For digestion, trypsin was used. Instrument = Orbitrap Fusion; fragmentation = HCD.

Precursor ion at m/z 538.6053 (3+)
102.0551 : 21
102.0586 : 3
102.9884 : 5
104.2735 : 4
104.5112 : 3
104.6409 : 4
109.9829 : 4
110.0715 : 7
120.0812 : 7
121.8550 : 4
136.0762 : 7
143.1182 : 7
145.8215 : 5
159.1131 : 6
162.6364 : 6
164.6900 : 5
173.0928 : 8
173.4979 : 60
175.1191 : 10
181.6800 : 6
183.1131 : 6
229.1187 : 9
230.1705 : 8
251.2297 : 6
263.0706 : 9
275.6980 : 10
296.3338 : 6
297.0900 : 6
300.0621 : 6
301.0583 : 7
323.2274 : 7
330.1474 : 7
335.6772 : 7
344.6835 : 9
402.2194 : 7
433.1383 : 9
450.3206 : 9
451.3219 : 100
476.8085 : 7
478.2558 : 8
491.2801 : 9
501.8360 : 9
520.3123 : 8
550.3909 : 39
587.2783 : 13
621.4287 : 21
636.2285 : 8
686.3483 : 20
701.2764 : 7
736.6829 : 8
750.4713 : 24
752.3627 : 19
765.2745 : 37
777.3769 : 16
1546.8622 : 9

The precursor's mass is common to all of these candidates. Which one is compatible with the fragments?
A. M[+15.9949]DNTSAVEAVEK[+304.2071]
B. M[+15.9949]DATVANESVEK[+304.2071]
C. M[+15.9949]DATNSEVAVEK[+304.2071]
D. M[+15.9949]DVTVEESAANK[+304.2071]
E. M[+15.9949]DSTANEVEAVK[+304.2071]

Option E, M[+15.9949]DSTANEVEAVK[+304.2071]. The b and y ions that match come to 4 for A, 2 for B, 5 for C, 2 for D and 8 for E.

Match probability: 99%
Peak identities:
451.3219  y1
550.3909  y2
765.2745  b7
750.4713  y4
621.4287  y3
102.0551  immonium E
275.6980  y2++
433.1383  b4-H2O
263.0706  b2
636.2285  b6
701.2764  b7-CH4SO